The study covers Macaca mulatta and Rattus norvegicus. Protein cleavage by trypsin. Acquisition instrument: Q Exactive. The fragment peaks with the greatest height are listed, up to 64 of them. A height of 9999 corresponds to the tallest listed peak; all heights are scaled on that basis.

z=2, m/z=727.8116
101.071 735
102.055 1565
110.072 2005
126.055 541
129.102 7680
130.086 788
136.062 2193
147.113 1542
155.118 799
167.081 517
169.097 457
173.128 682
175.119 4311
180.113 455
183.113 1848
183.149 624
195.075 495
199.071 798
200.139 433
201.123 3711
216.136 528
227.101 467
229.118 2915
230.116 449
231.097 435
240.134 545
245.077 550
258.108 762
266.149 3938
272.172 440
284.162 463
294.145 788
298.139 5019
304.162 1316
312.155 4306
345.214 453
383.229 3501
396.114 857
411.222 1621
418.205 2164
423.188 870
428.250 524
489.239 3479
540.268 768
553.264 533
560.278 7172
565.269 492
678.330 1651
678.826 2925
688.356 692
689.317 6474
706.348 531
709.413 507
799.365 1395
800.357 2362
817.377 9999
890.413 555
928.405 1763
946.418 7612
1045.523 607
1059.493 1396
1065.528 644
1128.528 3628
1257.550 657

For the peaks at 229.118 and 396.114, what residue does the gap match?
Gap 166.996: serine (S) with phosphorylation, residue mass 166.998.

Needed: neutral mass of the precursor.
In daltons, 1453.609, from (m/z − 1.00728) × 2.

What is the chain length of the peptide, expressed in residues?
Length: 12 residues.

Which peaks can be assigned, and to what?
[(101.071, "imm(Q)"), (102.055, "imm(E)"), (175.119, "y_1"), (201.123, "a_2"), (229.118, "b_2"), (258.108, "int EQ"), (298.139, "b_3-H3PO4"), (304.162, "y_2"), (396.114, "b_3"), (411.222, "b_4-H3PO4"), (418.205, "y_3"), (489.239, "y_4"), (540.268, "b_5-H3PO4"), (560.278, "y_5"), (678.826, "parent-H3PO4^2"), (689.317, "y_6"), (799.365, "y_7-H2O"), (800.357, "y_7-NH3"), (817.377, "y_7"), (928.405, "y_8-H2O"), (946.418, "y_8"), (1059.493, "y_9"), (1128.528, "y_10-H3PO4"), (1257.550, "y_11-H3PO4")]

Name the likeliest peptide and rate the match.
VES[+79.9663]LEQEAANER
Confidence: very high

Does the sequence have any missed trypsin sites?
No, none.

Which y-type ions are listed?
y1, y2, y3, y4, y5, y6, y7, y8 and y9.

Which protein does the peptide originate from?
Amyloid-beta precursor protein (App, P08592, Rattus norvegicus), residues 439 to 450 (other genes whose proteins hold it: 2).

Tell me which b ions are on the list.
b2 and b3.